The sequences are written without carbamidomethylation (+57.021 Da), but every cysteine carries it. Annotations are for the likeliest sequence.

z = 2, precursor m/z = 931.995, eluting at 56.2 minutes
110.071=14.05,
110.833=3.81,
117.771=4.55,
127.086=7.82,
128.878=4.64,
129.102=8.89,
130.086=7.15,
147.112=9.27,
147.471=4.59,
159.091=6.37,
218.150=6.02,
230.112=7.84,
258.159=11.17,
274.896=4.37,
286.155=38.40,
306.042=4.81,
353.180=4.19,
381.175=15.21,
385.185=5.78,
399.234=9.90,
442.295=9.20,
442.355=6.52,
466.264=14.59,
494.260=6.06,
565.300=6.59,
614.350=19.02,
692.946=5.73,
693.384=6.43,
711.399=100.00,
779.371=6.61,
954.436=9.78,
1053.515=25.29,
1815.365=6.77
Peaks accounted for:
711.399 y7+
286.155 b2+
1053.515 b9+
614.350 y6+
381.175 internal PPGE
110.071 immonium H
258.159 a2+
399.234 b3+
954.436 b8+
147.112 y1+
129.102 y1-H2O+
130.086 y1-NH3+
693.384 y7-H2O+
159.091 immonium W
494.260 internal PPGEL
218.150 y2+
Rank 1: VWIMAHTDVVPPGELAK (very high)
Mods: none | Chemical formula: C86H135N21O23S | Share of listed intensity explained: 73% | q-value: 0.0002 | Protein match: ArgE/DapE family peptidase (HMPREF9195_02074, A0AA87TE75)

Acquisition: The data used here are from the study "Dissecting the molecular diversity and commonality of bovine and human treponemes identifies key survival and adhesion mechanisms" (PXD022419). Conditions of this sample: material: cell pellet. The digesting enzyme was trypsin. What were the spectra measured on? Q Exactive.